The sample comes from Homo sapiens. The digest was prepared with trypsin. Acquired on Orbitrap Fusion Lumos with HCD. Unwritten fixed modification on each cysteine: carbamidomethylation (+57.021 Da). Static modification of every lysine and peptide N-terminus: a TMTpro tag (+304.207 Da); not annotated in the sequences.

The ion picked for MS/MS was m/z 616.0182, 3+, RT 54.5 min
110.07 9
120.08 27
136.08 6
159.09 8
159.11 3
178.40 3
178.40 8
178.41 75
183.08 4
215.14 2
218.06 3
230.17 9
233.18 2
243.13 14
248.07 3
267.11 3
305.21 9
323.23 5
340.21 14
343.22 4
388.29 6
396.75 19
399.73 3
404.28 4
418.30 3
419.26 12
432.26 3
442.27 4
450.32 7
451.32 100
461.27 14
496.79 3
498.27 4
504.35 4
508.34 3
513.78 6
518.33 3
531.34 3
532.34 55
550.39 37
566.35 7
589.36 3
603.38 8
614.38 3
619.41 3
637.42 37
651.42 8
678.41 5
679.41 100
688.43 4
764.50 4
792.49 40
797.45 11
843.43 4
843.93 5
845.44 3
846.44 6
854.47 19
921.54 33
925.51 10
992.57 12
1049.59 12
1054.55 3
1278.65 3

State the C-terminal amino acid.
Lysine, i.e. K.

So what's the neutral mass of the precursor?
The m/z less the proton mass (1.00728), all multiplied by 3, is 1845.033 Da.

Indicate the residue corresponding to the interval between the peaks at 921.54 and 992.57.
The gap equals 71.03 and corresponds to alanine (A), which has a residue mass of 71.04.

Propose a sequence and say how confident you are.
1) NLFIEAGCSVK (confidence 0.99)

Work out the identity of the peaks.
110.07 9 unassigned
120.08 27 imm. F
136.08 6 unassigned
159.09 8 unassigned
159.11 3 unassigned
178.40 3 unassigned
178.40 8 unassigned
178.41 75 unassigned
183.08 4 unassigned
215.14 2 int. IE-CO
218.06 3 int. GC
230.17 9 unassigned
233.18 2 unassigned
243.13 14 int. IE
248.07 3 int. CS
267.11 3 unassigned
305.21 9 intact tag
323.23 5 unassigned
340.21 14 unassigned
343.22 4 unassigned
388.29 6 unassigned
396.75 19 unassigned
399.73 3 unassigned
404.28 4 unassigned
418.30 3 unassigned
419.26 12 b1
432.26 3 unassigned
442.27 4 unassigned
450.32 7 unassigned
451.32 100 y1
461.27 14 unassigned
496.79 3 unassigned
498.27 4 unassigned
504.35 4 a2
508.34 3 unassigned
513.78 6 unassigned
518.33 3 unassigned
531.34 3 unassigned
532.34 55 b2
550.39 37 y2
566.35 7 unassigned
589.36 3 unassigned
603.38 8 unassigned
614.38 3 unassigned
619.41 3 y3-H2O
637.42 37 y3
651.42 8 a3
678.41 5 unassigned
679.41 100 b3
688.43 4 unassigned
764.50 4 a4
792.49 40 b4
797.45 11 y4
843.43 4 unassigned
843.93 5 unassigned
845.44 3 unassigned
846.44 6 unassigned
854.47 19 y5
921.54 33 b5
925.51 10 y6
992.57 12 b6
1049.59 12 b7
1054.55 3 y7
1278.65 3 b9-H2O